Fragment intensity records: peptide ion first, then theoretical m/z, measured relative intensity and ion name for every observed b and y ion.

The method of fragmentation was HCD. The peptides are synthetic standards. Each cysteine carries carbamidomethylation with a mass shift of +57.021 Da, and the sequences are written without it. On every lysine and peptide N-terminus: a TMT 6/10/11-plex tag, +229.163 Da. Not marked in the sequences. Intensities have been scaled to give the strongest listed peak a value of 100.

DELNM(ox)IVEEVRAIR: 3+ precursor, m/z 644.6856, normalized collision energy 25
175.119 : 100 <y1>
288.203 : 4 <y2>
307.708 : 86 <y5^2+>
345.197 : 17 <b1>
359.240 : 8 <y3>
372.230 : 40 <y6^2+>
474.240 : 19 <b2>
486.285 : 5 <y8^2+>
542.827 : 8 <y9^2+>
587.324 : 12 <b3>
616.345 : 5 <y10^2+>
701.367 : 25 <b4>
729.909 : 16 <y12^2+>
787.408 : 10 <b11^2+>
794.430 : 11 <y13^2+>
822.927 : 10 <b12^2+>
848.402 : 24 <b5>
872.495 : 6 <y7>
879.469 : 81 <b13^2+>
971.563 : 4 <y8>
1189.597 : 10 <b8>
1318.640 : 12 <b9>

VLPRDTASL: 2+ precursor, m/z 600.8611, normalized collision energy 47
132.102 : 16 <y1>
219.134 : 18 <y2>
329.239 : 68 <b1>
348.242 : 5 <b4^2+>
405.755 : 13 <b5^2+>
442.323 : 100 <b2>
456.279 : 5 <b6^2+>
491.798 : 2 <b7^2+>
506.246 : 6 <y5>
535.314 : 4 <b8^2+>
662.347 : 2 <y6>
759.400 : 18 <y7>
872.484 : 6 <y8>

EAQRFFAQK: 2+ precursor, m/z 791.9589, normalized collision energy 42
359.213 : 68 <b1>
376.276 : 100 <y1>
430.250 : 36 <b2>
504.334 : 38 <y2>
558.308 : 32 <b3>
575.371 : 39 <y3>
612.856 : 33 <y8^2+>
714.410 : 28 <b4>
722.440 : 28 <y4>
869.508 : 24 <y5>
1079.583 : 12 <b7>
1224.705 : 16 <y8>

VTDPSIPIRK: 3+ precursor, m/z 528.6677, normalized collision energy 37
329.239 : 5 <b1>
371.760 : 4 <y4^2+>
376.276 : 4 <y1>
430.286 : 2 <b2>
520.345 : 100 <y7^2+>
545.313 : 44 <b3>
628.382 : 1 <y9^2+>
729.398 : 4 <b5>
742.514 : 2 <y4>